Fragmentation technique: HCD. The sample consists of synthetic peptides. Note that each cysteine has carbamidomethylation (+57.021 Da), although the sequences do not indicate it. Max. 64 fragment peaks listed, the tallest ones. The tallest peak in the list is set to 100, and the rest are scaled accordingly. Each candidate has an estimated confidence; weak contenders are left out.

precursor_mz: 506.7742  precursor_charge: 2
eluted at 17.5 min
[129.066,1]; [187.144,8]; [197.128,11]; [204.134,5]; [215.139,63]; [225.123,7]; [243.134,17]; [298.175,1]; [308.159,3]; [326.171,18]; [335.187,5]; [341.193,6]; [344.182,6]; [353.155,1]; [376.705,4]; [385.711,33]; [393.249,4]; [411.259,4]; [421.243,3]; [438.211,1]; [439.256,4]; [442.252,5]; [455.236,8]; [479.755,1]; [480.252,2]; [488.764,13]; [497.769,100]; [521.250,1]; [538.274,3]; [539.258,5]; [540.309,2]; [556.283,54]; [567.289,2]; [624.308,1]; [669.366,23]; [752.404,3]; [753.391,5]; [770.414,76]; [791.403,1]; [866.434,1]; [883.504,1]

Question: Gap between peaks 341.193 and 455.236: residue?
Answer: A gap of 114.043 fits asparagine (N), residue mass 114.043.

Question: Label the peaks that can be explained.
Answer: 204.134 -> y2 +GK | 341.193 -> y3 +H | 455.236 -> y4 +N | 556.283 -> y5 +T | 669.366 -> y6 +I | 335.187 -> y6(2+) | 770.414 -> y7 +T | 385.711 -> y7(2+) | 883.504 -> y8 +I | 442.252 -> y8(2+) | 243.134 -> b2 +EI | 344.182 -> b3 +T | 866.434 -> b8 | 438.211 -> y4-17 | 538.274 -> y5-18 | 539.258 -> y5-17 | 752.404 -> y7-18 | 753.391 -> y7-17 | 376.705 -> y7-18(2+) | 225.123 -> b2-18 | 326.171 -> b3-18 | 439.256 -> b4-18 | 791.403 -> b7-18 | 215.139 -> a2 | 497.769 -> precursor-18(2+) | 353.155 -> int TNH

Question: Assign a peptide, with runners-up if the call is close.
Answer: EITITNHGK
Probability: 99%

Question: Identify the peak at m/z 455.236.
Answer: m/z 455.236 corresponds to y4, i.e. the last 4 residues (NHGK), charge 1+.

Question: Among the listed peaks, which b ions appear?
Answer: b2, b3 and b8.